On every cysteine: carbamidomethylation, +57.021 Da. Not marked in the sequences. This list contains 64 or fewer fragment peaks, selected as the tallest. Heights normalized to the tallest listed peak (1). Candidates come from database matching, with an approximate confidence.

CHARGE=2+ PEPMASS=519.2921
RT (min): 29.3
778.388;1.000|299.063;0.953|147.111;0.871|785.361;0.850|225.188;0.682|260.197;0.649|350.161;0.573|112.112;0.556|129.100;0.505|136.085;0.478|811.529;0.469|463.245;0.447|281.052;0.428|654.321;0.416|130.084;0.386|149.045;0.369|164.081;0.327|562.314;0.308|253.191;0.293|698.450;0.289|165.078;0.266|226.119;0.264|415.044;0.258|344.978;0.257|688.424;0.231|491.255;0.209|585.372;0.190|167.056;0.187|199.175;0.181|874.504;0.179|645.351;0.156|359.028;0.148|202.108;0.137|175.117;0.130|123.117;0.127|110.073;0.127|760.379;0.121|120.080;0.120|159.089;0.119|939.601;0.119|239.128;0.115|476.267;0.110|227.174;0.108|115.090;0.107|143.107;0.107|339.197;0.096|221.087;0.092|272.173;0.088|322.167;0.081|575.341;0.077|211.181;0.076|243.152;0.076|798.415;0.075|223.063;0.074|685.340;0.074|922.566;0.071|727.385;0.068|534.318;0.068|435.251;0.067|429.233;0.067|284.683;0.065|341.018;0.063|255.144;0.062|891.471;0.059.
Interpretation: (+26)-HWLVTDIK (moderate)
Precursor neutral mass: 1036.570 Da
Peak assignments: imm. H (110.07), a1 (136.09), y1 (147.11), imm. W (159.09), b1 (164.08), y2 (260.20), a2 (322.17), b2 (350.16), int(LVTD) (429.23), a3 (435.25), b3 (463.25), y4 (476.27), a4 (534.32), b4 (562.31), y5 (575.34), b5-18 (645.35), y6 (688.42), b6-18 (760.38), b6 (778.39), y7 (874.50), b7 (891.47)

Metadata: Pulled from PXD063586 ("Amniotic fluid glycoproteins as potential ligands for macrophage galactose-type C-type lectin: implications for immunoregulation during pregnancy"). The biological material was derived from Homo sapiens. Recorded for this sample: material: amniotic fluid. Digestion was done with trypsin. Data acquired on Orbitrap Exploris 480.